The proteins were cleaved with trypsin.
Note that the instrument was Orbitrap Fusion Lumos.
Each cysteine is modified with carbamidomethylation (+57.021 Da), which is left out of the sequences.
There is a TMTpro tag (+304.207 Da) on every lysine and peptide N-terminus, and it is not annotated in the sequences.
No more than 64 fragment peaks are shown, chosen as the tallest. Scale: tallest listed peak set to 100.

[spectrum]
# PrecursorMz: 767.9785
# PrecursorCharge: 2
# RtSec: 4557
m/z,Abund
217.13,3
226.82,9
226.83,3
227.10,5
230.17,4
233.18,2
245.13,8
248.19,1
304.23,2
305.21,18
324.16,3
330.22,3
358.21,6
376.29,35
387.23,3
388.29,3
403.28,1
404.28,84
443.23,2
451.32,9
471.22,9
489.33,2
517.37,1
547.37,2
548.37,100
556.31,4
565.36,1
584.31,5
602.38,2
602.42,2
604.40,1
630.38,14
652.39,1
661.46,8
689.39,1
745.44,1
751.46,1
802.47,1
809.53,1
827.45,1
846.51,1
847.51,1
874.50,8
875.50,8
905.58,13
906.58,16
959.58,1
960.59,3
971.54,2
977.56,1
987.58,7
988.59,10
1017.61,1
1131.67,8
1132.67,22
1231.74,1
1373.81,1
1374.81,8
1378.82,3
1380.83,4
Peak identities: int(PF-CO) (217.13), int(PE) (227.10), int(PF) (245.13), intact tag (305.21), int(PEP) (324.16), int(PFI) (358.21), a1 (376.29), b1 (404.28), y1 (451.32), int(PEPF) (471.22), y2 (548.37), int(PEPFI) (584.31), a3 (602.38), b3 (630.38), y3 (661.46), a5 (846.51), b5 (874.50), b5 13C (875.50), y5 (905.58), a6 (959.58), b6 (987.58), y7 (1131.67)
Peptide: VPEPFIPK (confidence 98%)
Modified residues: only the fixed ones | Mass error: +0.6 ppm | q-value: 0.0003 | Measured neutral mass: 1533.942 Da | Residues whose order the peaks leave open: P2-E3, P4-F5